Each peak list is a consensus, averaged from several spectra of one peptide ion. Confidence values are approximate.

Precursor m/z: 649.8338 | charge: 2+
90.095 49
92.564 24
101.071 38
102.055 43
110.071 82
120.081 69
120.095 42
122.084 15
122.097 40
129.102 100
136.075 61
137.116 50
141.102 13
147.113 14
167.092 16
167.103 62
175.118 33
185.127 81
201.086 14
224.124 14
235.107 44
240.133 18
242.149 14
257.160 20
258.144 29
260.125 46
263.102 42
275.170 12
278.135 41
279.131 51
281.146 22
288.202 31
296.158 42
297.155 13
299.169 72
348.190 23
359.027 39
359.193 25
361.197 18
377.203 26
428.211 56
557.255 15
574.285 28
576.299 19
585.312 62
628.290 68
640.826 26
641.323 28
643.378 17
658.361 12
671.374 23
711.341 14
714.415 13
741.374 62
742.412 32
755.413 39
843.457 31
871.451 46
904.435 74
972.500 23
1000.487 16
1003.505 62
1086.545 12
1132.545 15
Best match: ER[Label:13C(6)15N(4)]VYLAEEGGR[Label:13C(6)15N(4)]
Assignment confidence: 0.99
Alternatives: none in contention
Matched intensity: 46%
Source protein: Protease 7 (ompT, P09169)
Organism: Escherichia coli
Order taken from the database: none
Fragment annotation: 185.13 is y_1+ | 904.44 is y_8+ | 299.17 is y_3+ | 628.29 is y_6+ | 1003.51 is y_9+ | 585.31 is y_10++ | 741.37 is y_7+ | 136.08 is Imm-Y | 428.21 is y_4+ | 279.13 is y_5++ | 871.45 is b_7+ | 102.06 is a_1+ | 296.16 is b_2+ | 742.41 is b_6+ | 843.46 is a_7+ | 641.32 is precursor-NH3++ | 640.83 is precursor-H2O++ | 972.50 is a_8+ | 348.19 is int YLA | 671.37 is b_5+ | 643.38 is a_5+ | 1000.49 is b_8+ | 557.26 is y_5+ | 201.09 is int AE | 242.15 is y_2+ | 714.42 is a_6+

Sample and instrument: The sample material stems from Escherichia coli. Fragmentation type: HCD.